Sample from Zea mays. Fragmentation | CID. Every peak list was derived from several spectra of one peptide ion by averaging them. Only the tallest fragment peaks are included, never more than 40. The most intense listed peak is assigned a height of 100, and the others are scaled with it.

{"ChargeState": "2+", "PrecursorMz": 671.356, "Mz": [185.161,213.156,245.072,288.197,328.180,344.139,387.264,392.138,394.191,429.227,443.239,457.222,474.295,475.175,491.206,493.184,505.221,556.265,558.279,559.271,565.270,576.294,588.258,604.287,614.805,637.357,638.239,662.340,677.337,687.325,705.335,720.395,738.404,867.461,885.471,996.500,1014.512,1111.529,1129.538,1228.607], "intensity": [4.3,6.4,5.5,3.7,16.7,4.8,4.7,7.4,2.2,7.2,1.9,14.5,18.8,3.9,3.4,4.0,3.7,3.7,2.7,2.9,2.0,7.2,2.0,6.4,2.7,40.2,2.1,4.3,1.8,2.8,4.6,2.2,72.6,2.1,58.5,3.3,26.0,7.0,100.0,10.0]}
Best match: LVDEFTYSVIR [99%]
Elemental formula: C62H96N14O19
Share of listed intensity explained: 96%
Bond coverage: 9 of 10
Residues the ladder does not order: I10-R11
Marked peaks:
a2+	185.161
b2+	213.156
internal-DE	245.072
y2+	288.197
b3+	328.180
internal-VDE	344.139
y3+	387.264
internal-DEF	392.138
a4+	429.227
y7++	443.239
b4+	457.222
y4+	474.295
internal-VDEF	491.206
internal-DEFT	493.184
y9-H2O++	556.265
y9++	565.270
a5+	576.294
b5+	604.287
y10++	614.805
y5+	637.357
prec-H2O++	662.340
a6+	677.337
b6-H2O+	687.325
b6+	705.335
y6-H2O+	720.395
y6+	738.404
y7-H2O+	867.461
y7+	885.471
y8-H2O+	996.500
y8+	1014.512
y9-H2O+	1111.529
y9+	1129.538
y10+	1228.607